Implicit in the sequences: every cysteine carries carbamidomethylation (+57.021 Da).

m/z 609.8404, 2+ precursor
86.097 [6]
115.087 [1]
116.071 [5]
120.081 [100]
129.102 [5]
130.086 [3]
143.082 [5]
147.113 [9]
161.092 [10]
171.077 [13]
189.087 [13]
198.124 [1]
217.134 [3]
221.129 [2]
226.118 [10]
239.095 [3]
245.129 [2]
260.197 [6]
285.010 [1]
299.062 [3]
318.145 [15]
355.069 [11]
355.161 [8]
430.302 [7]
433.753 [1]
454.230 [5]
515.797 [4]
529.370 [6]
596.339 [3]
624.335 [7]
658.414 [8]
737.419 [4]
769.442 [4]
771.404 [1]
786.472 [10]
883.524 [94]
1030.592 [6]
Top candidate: STFPQEVGLLK 99%
Chemical formula: C56H91N13O17
Precursor error: +0.5 ppm
Intensity explained: 90%
Backbone bonds with an ion: 8 of 10
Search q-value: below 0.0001
From protein: Putative NAD-dependent alcohol dehydrogenase (adh4, A0A060HUC6)
Neutral mass: 1217.666 Da
Residues whose order the peaks leave open: S1-T2, G8-L9
Assignments:
| m/z | ion |
|---|---|
| 86.097 | imm(L/I) |
| 120.081 | imm(F) |
| 129.102 | y1-H2O |
| 130.086 | y1-NH3 |
| 147.113 | y1 |
| 161.092 | a2 |
| 171.077 | b2-H2O |
| 189.087 | b2 |
| 198.124 | internal-PQ-CO |
| 217.134 | internal-FP-CO |
| 226.118 | internal-PQ |
| 245.129 | internal-FP |
| 260.197 | y2 |
| 318.145 | b3-H2O |
| 355.161 | internal-PQE |
| 430.302 | y4 |
| 433.753 | y8-NH3++ |
| 454.230 | internal-PQEV |
| 515.797 | y9++ |
| 529.370 | y5 |
| 624.335 | internal-PQEVGL |
| 658.414 | y6 |
| 769.442 | y7-NH3 |
| 786.472 | y7 |
| 883.524 | y8 |
| 1030.592 | y9 |

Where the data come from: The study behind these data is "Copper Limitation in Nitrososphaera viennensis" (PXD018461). Sample species: Nitrososphaera viennensis EN76. Conditions of this sample: strain: EN76; material: cells; treatment: copper limitation (TETA chelator); time: 13 days; extract: TRIzol protein extract. Digestion was done with trypsin. The instrument was Q Exactive Plus. Multiply charged fragments may be listed at their singly charged m/z, since the data were charge-deconvoluted.